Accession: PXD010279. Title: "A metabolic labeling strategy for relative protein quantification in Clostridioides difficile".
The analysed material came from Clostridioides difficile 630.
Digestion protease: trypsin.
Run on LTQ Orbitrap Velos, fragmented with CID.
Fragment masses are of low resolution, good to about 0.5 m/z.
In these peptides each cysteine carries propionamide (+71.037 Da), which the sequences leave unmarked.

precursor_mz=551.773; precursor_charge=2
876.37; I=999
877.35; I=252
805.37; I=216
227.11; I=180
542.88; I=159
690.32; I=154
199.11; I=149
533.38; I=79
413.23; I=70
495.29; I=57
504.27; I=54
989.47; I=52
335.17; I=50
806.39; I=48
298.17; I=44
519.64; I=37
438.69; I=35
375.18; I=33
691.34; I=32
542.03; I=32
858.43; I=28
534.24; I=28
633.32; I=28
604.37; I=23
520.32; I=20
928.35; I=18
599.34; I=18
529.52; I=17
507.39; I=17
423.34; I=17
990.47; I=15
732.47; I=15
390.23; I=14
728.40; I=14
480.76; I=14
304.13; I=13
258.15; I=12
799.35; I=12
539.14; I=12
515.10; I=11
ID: ILADGEEAER (confidence 0.99)
Mods: none
Calculated monoisotopic mass: 1101.5302 Da
Matched intensity: 87%
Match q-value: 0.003
Source protein: Elongation factor G (fusA, Q18CF4)
Protein's organism: Clostridioides difficile
Identified fragments:
- y2 +ER, 304.13
- y3 +A, 375.18
- y4 +E, 504.27
- y5 +E, 633.32
- y6 +G, 690.32
- y7 +D, 805.37
- y8 +A, 876.37
- y8 2+, 438.69
- y9 +L, 989.47
- y9 2+, 495.29
- b2 +IL, 227.11
- b3 +A, 298.17
- b4 +D, 413.23
- b6 +GE, 599.34
- b7 +E, 728.40
- b8 +A, 799.35
- y8-H2O, 858.43
- a2, 199.11
- precursor-H2O 2+, 542.88
- y6 13C, 691.34
- y7 13C, 806.39
- y8 13C, 877.35
- y9 13C, 990.47